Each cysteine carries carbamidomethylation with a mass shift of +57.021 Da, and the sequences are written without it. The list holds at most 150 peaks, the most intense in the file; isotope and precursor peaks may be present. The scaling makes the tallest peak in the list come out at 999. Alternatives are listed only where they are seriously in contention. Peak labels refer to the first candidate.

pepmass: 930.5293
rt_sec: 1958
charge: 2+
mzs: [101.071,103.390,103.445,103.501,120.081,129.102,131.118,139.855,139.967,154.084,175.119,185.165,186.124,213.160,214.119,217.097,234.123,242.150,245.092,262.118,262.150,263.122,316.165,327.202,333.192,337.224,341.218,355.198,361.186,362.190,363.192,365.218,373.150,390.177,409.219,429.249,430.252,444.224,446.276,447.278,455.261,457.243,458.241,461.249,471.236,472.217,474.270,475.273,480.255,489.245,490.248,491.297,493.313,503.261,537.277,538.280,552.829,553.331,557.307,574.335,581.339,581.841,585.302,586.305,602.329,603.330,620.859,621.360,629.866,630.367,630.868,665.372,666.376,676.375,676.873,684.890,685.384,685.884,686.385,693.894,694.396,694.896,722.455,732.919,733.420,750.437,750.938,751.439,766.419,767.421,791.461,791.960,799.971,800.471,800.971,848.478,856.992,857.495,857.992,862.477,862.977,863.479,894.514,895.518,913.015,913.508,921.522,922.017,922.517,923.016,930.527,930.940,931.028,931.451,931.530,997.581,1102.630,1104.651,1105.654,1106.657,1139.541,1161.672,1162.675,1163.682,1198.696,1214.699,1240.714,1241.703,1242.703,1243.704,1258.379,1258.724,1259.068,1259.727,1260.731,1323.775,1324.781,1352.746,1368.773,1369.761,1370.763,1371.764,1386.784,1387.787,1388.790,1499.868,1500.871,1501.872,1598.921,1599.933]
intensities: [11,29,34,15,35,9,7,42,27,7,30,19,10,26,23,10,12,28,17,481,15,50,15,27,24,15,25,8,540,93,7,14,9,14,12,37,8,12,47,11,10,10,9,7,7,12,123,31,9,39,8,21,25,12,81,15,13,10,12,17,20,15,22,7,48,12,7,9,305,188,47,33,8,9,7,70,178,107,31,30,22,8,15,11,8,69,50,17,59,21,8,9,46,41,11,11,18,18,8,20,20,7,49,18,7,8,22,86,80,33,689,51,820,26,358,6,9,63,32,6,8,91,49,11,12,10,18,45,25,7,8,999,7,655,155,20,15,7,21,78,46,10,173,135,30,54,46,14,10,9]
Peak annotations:
- 175.119: y1
- 262.150: y2
- 409.219: y3
- 480.255: y4
- 537.277: y5
- 665.372: y6
- 766.419: y7
- 894.514: y8
- 1104.651: y10
- 552.829: y10 2+
- 1161.672: y11
- 581.339: y11 2+
- 1258.724: y12
- 629.866: y12 2+
- 1386.784: y13
- 693.894: y13 2+
- 1499.868: y14
- 750.437: y14 2+
- 799.971: y15 2+
- 856.992: y16 2+
- 262.118: b2
- 361.186: b3
- 474.270: b4
- 602.329: b5
- 1323.775: b12
- 1240.714: y12-H2O
- 1241.703: y12-NH3
- 620.859: y12-H2O 2+
- 1368.773: y13-H2O
- 1369.761: y13-NH3
- 684.890: y13-H2O 2+
- 685.384: y13-NH3 2+
- 791.461: y15-NH3 2+
- 848.478: y16-NH3 2+
- 245.092: b2-NH3
- 457.243: b4-NH3
- 585.302: b5-NH3
- 234.123: a2
- 333.192: a3
- 446.276: a4
- 574.335: a5
- 921.522: prec-H2O 2+
- 922.017: prec-NH3 2+
- 930.527: prec 2+
- 185.165: int VI-CO
- 186.124: int KG
- 213.160: int VI
- 214.119: int NV
- 242.150: int IQ
- 327.202: int NVI
- 341.218: int VIQ
- 365.218: int PGPI
- 455.261: int NVIQ
- 493.313: int PGPIK
- 101.071: imm. Q
- 120.081: imm. F
- 263.122: b2 isotope
- 362.190: b3 isotope
- 363.192: b3 2nd isotope
- 447.278: a4 isotope
- 475.273: b4 isotope
- 538.280: y5 isotope
- 553.331: y10 2+ isotope
- 581.841: y11 2+ isotope
- 586.305: b5-NH3 isotope
- 603.330: b5 isotope
- 621.360: y12-H2O 2+ isotope
- 630.367: y12 2+ isotope
- 630.868: y12 2+ 2nd isotope
- 666.376: y6 isotope
- 685.884: y13-NH3 2+ isotope
- 686.385: y13-NH3 2+ 2nd isotope
- 694.396: y13 2+ isotope
- 694.896: y13 2+ 2nd isotope
- 750.938: y14 2+ isotope
- 751.439: y14 2+ 2nd isotope
- 767.421: y7 isotope
- 791.960: y15-NH3 2+ isotope
- 800.471: y15 2+ isotope
- 800.971: y15 2+ 2nd isotope
- 857.495: y16 2+ isotope
- 857.992: y16 2+ 2nd isotope
- 895.518: y8 isotope
- 922.517: prec-NH3 2+ isotope
- 923.016: prec-NH3 2+ 2nd isotope
- 931.028: prec 2+ isotope
- 931.530: prec 2+ 2nd isotope
- 1105.654: y10 isotope
- 1106.657: y10 2nd isotope
- 1162.675: y11 isotope
- 1163.682: y11 2nd isotope
- 1242.703: y12-NH3 isotope
- 1243.704: y12-NH3 2nd isotope
- 1259.727: y12 isotope
- 1260.731: y12 2nd isotope
- 1324.781: b12 isotope
- 1370.763: y13-NH3 isotope
- 1371.764: y13-NH3 2nd isotope
- 1387.787: y13 isotope
- 1388.790: y13 2nd isotope
- 1500.871: y14 isotope
- 1501.872: y14 2nd isotope
ID: FNVIQPGPIKTKGAFSR
Reliability: very high
Alternative assignments: -
PTMs: none
Elemental formula: C86H138N24O22
Mass error: +1.2 ppm
Bond coverage: 15 of 16
Source protein: 2,4-dienoyl-CoA reductase [(3E)-enoyl-CoA-producing], mitochondrial (DECR1, Q16698)
Protein's organism: Homo sapiens

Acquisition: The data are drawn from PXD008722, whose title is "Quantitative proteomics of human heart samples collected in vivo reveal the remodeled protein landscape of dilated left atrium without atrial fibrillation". Source species: Homo sapiens. The sample: material: right atrium biopsy; clinical group: mitral valve regurgitation; fraction: 8. The protein sample was treated with trypsin for digestion. Setup: Q Exactive, HCD.